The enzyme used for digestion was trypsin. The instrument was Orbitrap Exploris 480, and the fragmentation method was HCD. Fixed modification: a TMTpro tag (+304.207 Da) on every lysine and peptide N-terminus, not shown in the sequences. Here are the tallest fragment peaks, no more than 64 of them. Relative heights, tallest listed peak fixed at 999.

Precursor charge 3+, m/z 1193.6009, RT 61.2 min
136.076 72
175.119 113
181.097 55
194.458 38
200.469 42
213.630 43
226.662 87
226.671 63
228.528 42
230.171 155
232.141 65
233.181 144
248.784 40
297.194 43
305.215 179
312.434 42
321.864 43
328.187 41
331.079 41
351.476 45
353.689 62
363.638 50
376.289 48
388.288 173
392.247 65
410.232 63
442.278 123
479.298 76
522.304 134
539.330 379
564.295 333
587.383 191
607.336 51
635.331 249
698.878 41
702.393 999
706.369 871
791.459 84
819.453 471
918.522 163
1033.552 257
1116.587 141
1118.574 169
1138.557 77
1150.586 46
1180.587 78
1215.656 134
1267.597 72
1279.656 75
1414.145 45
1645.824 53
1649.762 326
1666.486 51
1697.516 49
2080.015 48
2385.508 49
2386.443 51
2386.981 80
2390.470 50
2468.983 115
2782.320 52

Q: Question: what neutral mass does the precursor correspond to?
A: Subtract 1.00728 from the m/z and multiply the result by 3: 3577.781 Da.

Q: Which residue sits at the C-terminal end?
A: R = arginine.

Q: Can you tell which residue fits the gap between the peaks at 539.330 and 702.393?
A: For a gap of 163.063, the match is tyrosine (Y), with residue mass 163.063.

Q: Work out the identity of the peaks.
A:
- 175.119: y1
- 232.141: y2
- 442.278: y4
- 539.330: y5
- 702.393: y6
- 1138.557: y10
- 1267.597: y11
- 392.247: b1
- 564.295: b3
- 635.331: b4
- 706.369: b5
- 819.453: b6
- 918.522: b7
- 1033.552: b8
- 1180.587: b9
- 1279.656: b10
- 522.304: y5-NH3
- 1649.762: y15-CH4SO
- 1116.587: b9-CH4SO
- 1215.656: b10-CH4SO
- 607.336: a4
- 791.459: a6
- 328.187: int IVD
- 587.383: int PGK
- 136.076: Imm-Y
- 305.215: tag ion

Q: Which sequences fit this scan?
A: SGDAAIVDM(ox)VPGKPM(ox)CVESFSDYPPLGR, firm

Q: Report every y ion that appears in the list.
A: y1, y2, y4, y5, y6, y10 and y11.

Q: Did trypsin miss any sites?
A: None.

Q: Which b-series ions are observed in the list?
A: b1, b3, b4, b5, b6, b7, b8, b9 and b10.

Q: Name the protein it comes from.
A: Elongation factor 1-alpha 1 (EEF1A1, P68104), residues 396 to 423; number of other genes with the same peptide: 1.